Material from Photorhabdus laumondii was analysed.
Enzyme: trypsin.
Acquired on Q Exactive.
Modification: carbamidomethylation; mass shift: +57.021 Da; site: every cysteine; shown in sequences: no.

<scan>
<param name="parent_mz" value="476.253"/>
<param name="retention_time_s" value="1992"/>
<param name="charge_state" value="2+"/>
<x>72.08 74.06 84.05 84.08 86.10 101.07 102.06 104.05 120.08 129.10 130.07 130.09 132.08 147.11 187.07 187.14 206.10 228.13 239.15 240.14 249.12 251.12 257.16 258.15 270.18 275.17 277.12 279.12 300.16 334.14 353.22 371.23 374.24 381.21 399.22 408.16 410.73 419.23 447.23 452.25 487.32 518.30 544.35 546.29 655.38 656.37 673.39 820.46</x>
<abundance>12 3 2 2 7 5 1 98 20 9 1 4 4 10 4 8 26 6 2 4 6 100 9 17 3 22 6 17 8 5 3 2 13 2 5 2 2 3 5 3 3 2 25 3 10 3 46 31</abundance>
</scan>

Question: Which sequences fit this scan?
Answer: MFEGLVQK
Confidence in the match: 99%

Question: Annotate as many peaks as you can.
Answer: 147.11 y1, 275.17 y2, 374.24 y3, 487.32 y4, 544.35 y5, 673.39 y6, 820.46 y7, 410.73 y7²⁺, 279.12 b2, 408.16 b3, 129.10 y1-H2O, 130.09 y1-NH3, 257.16 y2-H2O, 258.15 y2-NH3, 655.38 y6-H2O, 251.12 a2, 187.07 internal-EG, 228.13 internal-VQ, 249.12 internal-FE-CO, 270.18 internal-GLV, 277.12 internal-FE, 300.16 internal-EGL, 334.14 internal-FEG, 399.22 internal-EGLV, 447.23 internal-FEGL, 72.08 V immonium, 84.05 E-H2O immonium, 84.08 K-NH3 immonium, 86.10 L/I immonium, 101.07 Q immonium, 102.06 E immonium, 104.05 M immonium, 120.08 F immonium, 656.37 y6-H2O iso1

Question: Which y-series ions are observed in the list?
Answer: y1, y2, y3, y4, y5, y6 and y7.

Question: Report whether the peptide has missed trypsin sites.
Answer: Missed cleavages: none.

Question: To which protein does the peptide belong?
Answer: ATP synthase epsilon chain (atpC, Q7NA95), residues 17 to 24.

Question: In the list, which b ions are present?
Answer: b2 and b3.